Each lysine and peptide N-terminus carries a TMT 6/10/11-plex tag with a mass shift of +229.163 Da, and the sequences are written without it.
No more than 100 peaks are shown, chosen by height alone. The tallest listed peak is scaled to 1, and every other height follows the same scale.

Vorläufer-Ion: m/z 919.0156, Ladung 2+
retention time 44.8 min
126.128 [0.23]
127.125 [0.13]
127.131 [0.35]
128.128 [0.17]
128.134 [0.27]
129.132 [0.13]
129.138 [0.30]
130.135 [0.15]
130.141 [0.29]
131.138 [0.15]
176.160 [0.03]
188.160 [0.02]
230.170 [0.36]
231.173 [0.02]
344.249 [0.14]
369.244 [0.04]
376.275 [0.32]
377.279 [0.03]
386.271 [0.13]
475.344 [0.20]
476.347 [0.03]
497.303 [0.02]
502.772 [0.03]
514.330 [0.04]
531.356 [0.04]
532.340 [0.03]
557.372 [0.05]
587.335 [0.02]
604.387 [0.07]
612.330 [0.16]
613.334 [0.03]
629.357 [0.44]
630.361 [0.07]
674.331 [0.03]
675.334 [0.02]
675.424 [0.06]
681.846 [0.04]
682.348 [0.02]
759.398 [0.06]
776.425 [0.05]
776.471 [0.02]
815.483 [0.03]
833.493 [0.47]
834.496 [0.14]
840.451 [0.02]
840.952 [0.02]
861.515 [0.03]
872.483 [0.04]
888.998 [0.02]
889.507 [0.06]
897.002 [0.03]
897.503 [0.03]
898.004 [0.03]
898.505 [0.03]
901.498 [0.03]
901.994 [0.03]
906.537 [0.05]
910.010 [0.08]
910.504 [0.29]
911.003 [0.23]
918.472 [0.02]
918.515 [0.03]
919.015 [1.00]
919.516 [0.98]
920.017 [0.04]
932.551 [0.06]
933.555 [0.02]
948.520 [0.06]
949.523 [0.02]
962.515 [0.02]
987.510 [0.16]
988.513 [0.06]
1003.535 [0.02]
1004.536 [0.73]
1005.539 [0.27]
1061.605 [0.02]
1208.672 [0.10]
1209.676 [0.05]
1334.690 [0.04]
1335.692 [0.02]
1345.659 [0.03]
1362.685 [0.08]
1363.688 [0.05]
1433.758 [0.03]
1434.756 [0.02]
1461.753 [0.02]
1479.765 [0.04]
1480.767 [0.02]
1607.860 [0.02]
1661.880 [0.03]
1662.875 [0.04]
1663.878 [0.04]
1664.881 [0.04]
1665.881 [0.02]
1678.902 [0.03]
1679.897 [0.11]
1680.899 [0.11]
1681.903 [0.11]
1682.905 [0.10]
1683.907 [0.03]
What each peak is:
m/z 376.28: y1
m/z 475.34: y2
m/z 604.39: y3
m/z 675.42: y4
m/z 776.47: y5
m/z 833.49: y6
m/z 948.52: y7
m/z 1061.61: y8
m/z 1208.67: y9
m/z 386.27: b1
m/z 514.33: b2
m/z 629.36: b3
m/z 776.43: b4
m/z 889.51: b5
m/z 1004.54: b6
m/z 502.77: b6^2+
m/z 1362.69: b10
m/z 681.85: b10^2+
m/z 1461.75: b11
m/z 815.48: y6-H2O
m/z 1433.76: y11-H2O
m/z 497.30: b2-NH3
m/z 612.33: b3-NH3
m/z 759.40: b4-NH3
m/z 872.48: b5-NH3
m/z 987.51: b6-NH3
m/z 1345.66: b10-NH3
m/z 861.52: a5
m/z 1334.69: a10
m/z 910.01: parent-H2O^2+
m/z 910.50: parent-NH3^2+
m/z 919.02: parent^2+
m/z 230.17: whole tag
m/z 126.13: reporter ion
m/z 127.13: reporter ion
m/z 127.13: reporter ion
m/z 128.13: reporter ion
m/z 128.13: reporter ion
m/z 129.13: reporter ion
m/z 129.14: reporter ion
m/z 130.14: reporter ion
m/z 130.14: reporter ion
m/z 131.14: reporter ion
m/z 231.17: whole tag iso1
m/z 377.28: y1 iso1
m/z 476.35: y2 iso1
m/z 613.33: b3-NH3 iso1
m/z 630.36: b3 iso1
m/z 682.35: b10^2+ iso1
m/z 834.50: y6 iso1
m/z 911.00: parent-NH3^2+ iso1
m/z 919.52: parent^2+ iso1
m/z 920.02: parent^2+ iso2
m/z 949.52: y7 iso1
m/z 988.51: b6-NH3 iso1
m/z 1005.54: b6 iso1
m/z 1209.68: y9 iso1
m/z 1335.69: a10 iso1
m/z 1363.69: b10 iso1
m/z 1434.76: y11-H2O iso1
Suggested sequence: RQDFIDGTAEVK
Probability: 99%
Mods: only the fixed ones
Chemical formula: C75[13C]8H135N19[15N]2O25
Calculated mass: 1836.0147 Da
Protein: Apolipophorins (apolpp, Q9V496)
Position in protein: 2369-2380
Taxon: Drosophila melanogaster
Residues the ladder does not order: none

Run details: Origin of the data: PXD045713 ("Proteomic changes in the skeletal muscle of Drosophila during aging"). The material is from Drosophila melanogaster. Recorded for this sample: run type: fraction series; strain: w1118; material: thorax (skeletal muscle), male; mixed conditions: age 1 week and 8 weeks; fraction: 10. For digestion, trypsin was used. Instrument used: Orbitrap Fusion. Fragmentation used: HCD.